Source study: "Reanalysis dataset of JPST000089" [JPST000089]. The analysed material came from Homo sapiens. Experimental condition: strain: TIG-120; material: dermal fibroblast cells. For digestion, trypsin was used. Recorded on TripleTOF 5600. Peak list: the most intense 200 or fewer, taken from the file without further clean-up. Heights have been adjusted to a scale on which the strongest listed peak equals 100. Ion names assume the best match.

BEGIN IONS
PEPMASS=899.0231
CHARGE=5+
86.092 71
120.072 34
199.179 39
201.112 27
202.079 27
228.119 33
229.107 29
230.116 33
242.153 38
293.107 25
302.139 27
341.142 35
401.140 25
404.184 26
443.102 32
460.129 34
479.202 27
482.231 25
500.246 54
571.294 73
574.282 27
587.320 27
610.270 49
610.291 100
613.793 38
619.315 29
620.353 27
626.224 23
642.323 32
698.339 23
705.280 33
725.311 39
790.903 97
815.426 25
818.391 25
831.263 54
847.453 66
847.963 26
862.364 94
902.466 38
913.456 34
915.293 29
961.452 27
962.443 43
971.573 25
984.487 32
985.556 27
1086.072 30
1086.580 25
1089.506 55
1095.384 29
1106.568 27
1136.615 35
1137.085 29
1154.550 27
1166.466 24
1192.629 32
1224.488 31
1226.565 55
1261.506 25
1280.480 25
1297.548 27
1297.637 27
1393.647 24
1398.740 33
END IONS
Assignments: 482.231 y3 +C(+57.02)FR, 610.270 y5 +GA, 725.311 y6 +D, 862.364 y7 +H, 961.452 y8 +V, 1089.506 y9 +Q, 1226.565 y10 +H, 613.793 y10²⁺, 790.903 y14²⁺, 847.453 y15²⁺ +L, 1086.072 y19²⁺, 460.129 b4, 831.263 b7 +PNC(+57.02), 1095.384 b9 +TY, 1393.647 y12-NH3, 443.102 b4-NH3, 915.293 b8-NH3, 1086.580 y19²⁺ M+1
Likeliest peptide: DDNDPNC(+57.02)TYEGDNNILLQQTSNYLLGLLAHQVHDGAC(+57.02)FR (0.60)